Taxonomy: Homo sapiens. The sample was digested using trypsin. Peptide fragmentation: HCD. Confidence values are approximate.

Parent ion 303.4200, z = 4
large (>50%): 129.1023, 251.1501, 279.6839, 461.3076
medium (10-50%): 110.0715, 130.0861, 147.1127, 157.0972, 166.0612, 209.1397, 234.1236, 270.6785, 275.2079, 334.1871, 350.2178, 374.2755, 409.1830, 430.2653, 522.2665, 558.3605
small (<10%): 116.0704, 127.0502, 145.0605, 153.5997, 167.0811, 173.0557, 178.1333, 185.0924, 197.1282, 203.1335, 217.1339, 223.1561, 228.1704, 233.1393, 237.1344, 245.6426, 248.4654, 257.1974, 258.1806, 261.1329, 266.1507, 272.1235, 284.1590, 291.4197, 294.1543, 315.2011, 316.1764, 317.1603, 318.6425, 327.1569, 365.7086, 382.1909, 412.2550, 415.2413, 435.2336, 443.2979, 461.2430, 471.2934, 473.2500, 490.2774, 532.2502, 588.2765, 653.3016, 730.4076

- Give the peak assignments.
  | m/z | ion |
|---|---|
| 147.1127 | y1 +K |
| 275.2079 | y2 +K |
| 374.2755 | y3 +V |
| 461.3076 | y4 +S |
| 558.3605 | y5 +P |
| 279.6839 | y5^2 |
| 730.4076 | y7 +GD |
| 365.7086 | y7^2 |
| 415.2413 | y8^2 +V |
| 382.1909 | b3 +MLH |
| 653.3016 | b6 +VGD |
| 327.1569 | b6^2 |
| 129.1023 | y1-H2O |
| 130.0861 | y1-NH3 |
| 257.1974 | y2-H2O |
| 258.1806 | y2-NH3 |
| 443.2979 | y4-H2O |
| 270.6785 | y5-H2O^2 |
| 217.1339 | a2 |
| 145.0605 | internal-GD-CO |
| 157.0972 | internal-VG |
| 167.0811 | internal-PS-H2O |
| 173.0557 | internal-GD |
| 185.0924 | internal-PS |
| 209.1397 | internal-HV-CO |
| 223.1561 | internal-LH-CO |
| 228.1704 | internal-VK |
| 237.1344 | internal-HV |
| 251.1501 | internal-LH |
| 266.1507 | internal-PSV-H2O |
| 272.1235 | internal-VGD |
| 284.1590 | internal-PSV |
| 294.1543 | internal-HVG |
| 315.2011 | internal-SVK |
| 350.2178 | internal-LHV |
| 409.1830 | internal-HVGD |
| 412.2550 | internal-PSVK |
| 110.0715 | H immonium |

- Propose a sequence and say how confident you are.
  MLHVGDPSVKK
Certainty: firm
Could also be: n/a

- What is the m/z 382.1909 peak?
  m/z 382.1909: b3, the first 3 residues (MLH), charge 1+.

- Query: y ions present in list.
  y1, y2, y3, y4, y5, y7 and y8.